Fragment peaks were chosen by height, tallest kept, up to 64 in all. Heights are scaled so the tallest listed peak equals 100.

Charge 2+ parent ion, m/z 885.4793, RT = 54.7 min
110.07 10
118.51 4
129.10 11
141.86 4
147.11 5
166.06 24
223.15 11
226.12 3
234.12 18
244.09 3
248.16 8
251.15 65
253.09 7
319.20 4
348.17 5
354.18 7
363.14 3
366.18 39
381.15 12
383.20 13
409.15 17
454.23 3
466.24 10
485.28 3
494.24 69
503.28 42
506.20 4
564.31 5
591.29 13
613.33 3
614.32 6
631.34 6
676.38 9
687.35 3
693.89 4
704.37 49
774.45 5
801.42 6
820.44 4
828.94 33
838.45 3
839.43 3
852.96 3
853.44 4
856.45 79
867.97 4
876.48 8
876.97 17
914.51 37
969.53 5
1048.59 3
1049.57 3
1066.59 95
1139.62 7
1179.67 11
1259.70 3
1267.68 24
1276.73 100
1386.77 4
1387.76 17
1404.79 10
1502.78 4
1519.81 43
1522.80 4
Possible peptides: {"IHDQPLPLPQQPSATK": 0.99}
Molecular formula: C79H128N22O24
Monoisotopic mass: 1768.9472 Da
Matched intensity: 90%
Bonds covered: 13 of 15
Assignments:
110.07 10 imm(H)
118.51 4 n/a
129.10 11 y1-H2O
141.86 4 n/a
147.11 5 y1
166.06 24 n/a
223.15 11 a2
226.12 3 internal QP
234.12 18 n/a
244.09 3 internal DQ
248.16 8 y2
251.15 65 b2
253.09 7 internal HD
319.20 4 y3
348.17 5 b3-H2O
354.18 7 internal PQQ
363.14 3 n/a
366.18 39 b3
381.15 12 internal HDQ
383.20 13 n/a
409.15 17 n/a
454.23 3 internal DQPL
466.24 10 a4
485.28 3 y9^2
494.24 69 b4
503.28 42 y5
506.20 4 n/a
564.31 5 internal PLPQQ
591.29 13 b5
613.33 3 y6-H2O
614.32 6 y6-NH3
631.34 6 y6
676.38 9 a6
687.35 3 b6-NH3
693.89 4 y13-H2O^2
704.37 49 b6
774.45 5 n/a
801.42 6 b7
820.44 4 n/a
828.94 33 y15^2
838.45 3 y8-H2O
839.43 3 y8-NH3
852.96 3 n/a
853.44 4 n/a
856.45 79 y8
867.97 4 n/a
876.48 8 parent-H2O^2
876.97 17 parent-NH3^2
914.51 37 b8
969.53 5 y9
1048.59 3 y10-H2O
1049.57 3 y10-NH3
1066.59 95 y10
1139.62 7 b10
1179.67 11 y11
1259.70 3 y12-NH3
1267.68 24 b11
1276.73 100 y12
1386.77 4 y13-H2O
1387.76 17 y13-NH3
1404.79 10 y13
1502.78 4 y14-NH3
1519.81 43 y14
1522.80 4 b14

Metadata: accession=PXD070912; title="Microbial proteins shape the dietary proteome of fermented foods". Experimental condition: material: tempeh; extract: SDS lysate, S-Trap tryptic peptides. Enzyme used for proteolysis: trypsin. The peptide ions were fragmented by HCD; the mass spectrometer was Orbitrap Exploris 480.